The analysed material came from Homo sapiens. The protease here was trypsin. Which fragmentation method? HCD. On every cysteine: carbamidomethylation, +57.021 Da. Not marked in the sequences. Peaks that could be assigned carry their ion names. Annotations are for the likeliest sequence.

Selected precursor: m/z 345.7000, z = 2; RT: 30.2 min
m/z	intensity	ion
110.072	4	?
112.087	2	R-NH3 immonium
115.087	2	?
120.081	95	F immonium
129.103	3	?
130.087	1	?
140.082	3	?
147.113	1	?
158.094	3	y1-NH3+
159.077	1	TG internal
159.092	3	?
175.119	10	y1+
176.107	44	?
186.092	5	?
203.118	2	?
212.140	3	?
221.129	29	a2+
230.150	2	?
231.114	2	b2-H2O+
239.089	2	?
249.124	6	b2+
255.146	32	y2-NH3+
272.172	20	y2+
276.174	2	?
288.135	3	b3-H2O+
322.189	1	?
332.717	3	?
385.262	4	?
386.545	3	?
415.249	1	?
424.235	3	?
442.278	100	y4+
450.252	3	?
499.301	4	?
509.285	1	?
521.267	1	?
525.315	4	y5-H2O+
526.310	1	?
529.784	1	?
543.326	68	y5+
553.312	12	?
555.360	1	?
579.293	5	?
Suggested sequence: FTGLPR (98%)
Modifications: none | Molecular formula: C32H51N9O8 | Precursor mass error: -0.9 ppm | Measured neutral mass: 689.385 Da | Order not shown by the fragments: G3-L4